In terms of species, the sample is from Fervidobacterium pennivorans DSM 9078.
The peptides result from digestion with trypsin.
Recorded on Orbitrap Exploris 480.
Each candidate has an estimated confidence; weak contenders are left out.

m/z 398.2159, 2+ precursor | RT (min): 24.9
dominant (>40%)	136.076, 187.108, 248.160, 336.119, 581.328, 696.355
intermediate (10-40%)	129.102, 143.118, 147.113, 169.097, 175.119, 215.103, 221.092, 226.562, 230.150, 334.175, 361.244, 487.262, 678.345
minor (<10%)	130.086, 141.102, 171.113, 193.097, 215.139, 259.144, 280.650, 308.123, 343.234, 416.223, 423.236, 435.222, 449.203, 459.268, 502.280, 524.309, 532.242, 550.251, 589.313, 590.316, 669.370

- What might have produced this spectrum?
    VDGYLTK [99%]

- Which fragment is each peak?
  * 147.113 = y1
* 248.160 = y2
* 361.244 = y3
* 524.309 = y4
* 581.328 = y5
* 696.355 = y6
* 215.103 = b2
* 129.102 = y1-18
* 130.086 = y1-17
* 230.150 = y2-18
* 343.234 = y3-18
* 678.345 = y6-18
* 187.108 = a2
* 193.097 = internal GY-28
* 215.139 = internal LT
* 221.092 = internal GY
* 334.175 = internal GYL
* 336.119 = internal DGY
* 435.222 = internal GYLT
* 449.203 = internal DGYL
* 136.076 = Imm-Y
Likely also present: RASTAISPMVR, charge 3, m/z 396.89; its peaks: y1 175.119, b4 416.223, b5 487.262, y4 502.280, y5 589.313